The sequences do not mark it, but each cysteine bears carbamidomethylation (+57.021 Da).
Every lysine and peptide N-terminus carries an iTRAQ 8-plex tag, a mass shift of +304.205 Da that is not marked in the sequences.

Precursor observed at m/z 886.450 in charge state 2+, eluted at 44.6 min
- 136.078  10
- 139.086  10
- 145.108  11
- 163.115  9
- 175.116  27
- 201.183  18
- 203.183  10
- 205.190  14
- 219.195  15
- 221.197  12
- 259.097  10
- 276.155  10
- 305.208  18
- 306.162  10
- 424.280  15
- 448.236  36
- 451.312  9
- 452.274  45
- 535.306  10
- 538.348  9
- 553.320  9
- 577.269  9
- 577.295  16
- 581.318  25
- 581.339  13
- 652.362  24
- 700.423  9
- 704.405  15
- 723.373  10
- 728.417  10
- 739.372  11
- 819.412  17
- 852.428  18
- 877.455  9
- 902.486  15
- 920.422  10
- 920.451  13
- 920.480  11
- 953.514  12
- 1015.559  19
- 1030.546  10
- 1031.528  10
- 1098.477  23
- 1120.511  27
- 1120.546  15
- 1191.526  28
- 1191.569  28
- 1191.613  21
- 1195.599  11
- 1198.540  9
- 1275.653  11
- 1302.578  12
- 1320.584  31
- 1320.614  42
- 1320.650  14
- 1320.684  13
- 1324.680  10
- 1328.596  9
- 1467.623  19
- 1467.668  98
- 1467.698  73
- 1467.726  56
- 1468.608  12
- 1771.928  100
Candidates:
1) FEAAETLEEAAMR - 0.99
Molecular formula: C69[13C]7H122N19[15N]O26S | Monoisotopic mass: 1770.8765 Da | Share of listed intensity explained: 30% | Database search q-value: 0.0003 | Neutral mass: 1770.885 Da
Labelled peaks: 175.116 (y1), 306.162 (y2), 448.236 (y4), 577.269 (y5), 819.412 (y7), 920.451 (y8), 1120.546 (y10), 1191.569 (y11), 1320.614 (y12), 452.274 (b1), 581.318 (b2), 652.362 (b3), 852.428 (b5), 1195.599 (b8), 1324.680 (b9), 1302.578 (y12-H2O), 424.280 (a1), 553.320 (a2), 877.455 (parent-H2O²⁺)

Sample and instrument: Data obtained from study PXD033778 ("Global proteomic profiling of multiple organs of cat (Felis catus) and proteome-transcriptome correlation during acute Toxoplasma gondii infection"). The sample was obtained from Felis catus. Sample conditions: time: 7 days post-infection. The protease here was trypsin. For these measurements the instrument was TripleTOF 5600.